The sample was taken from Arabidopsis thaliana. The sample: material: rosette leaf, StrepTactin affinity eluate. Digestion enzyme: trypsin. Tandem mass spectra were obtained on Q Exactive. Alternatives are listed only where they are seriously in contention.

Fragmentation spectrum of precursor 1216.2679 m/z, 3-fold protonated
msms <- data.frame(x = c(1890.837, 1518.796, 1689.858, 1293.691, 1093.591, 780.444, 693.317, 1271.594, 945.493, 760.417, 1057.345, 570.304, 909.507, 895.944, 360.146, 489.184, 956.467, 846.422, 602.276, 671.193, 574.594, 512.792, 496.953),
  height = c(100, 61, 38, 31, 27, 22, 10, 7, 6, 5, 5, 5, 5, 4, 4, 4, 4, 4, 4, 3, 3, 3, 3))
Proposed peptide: TNKDAYPFDEIIYC[+57.0215]NIGNPQSLGQQPITFFR
Match confidence: 60%
Precursor neutral mass: 3645.782 Da
Assigned peaks: y4 at 570.304, int PFDEI at 602.276, b6 at 693.317, y6 at 780.444, y9 at 1093.591, y11 at 1293.691, y13 at 1518.796, y15 at 1689.858